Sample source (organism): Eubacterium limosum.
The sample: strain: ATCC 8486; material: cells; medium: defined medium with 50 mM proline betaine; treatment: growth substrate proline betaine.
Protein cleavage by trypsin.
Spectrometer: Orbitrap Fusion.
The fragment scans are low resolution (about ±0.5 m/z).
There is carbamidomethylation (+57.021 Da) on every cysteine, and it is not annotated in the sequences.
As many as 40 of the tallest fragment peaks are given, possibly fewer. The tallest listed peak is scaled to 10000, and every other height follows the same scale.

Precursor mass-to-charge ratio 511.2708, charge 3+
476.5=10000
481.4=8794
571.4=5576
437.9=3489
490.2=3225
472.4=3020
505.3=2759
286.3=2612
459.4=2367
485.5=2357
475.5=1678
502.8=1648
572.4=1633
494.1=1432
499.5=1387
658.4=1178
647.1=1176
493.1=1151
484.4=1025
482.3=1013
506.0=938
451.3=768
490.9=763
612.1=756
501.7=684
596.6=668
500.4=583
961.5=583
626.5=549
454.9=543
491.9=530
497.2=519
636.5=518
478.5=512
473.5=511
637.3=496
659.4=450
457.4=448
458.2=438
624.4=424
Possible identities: {"SGHHIDNLSPSIVR": "90%"}
Mods: none; Chemical formula: C65H106N22O21; Error: +0.2 ppm; Matched intensity: 45%; Cleavages seen: 3 of 13; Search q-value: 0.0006; Precursor neutral mass: 1530.791 Da
Matched peaks:
286.3  y5++ or b8-H2O+++
437.9  b8++
472.4  b9-H2O++
481.4  b9++
505.3  p-H2O+++
571.4  y5+
572.4  y5+ isotope
647.1  b6+
658.4  y6+
659.4  y6+ isotope
961.5  b9+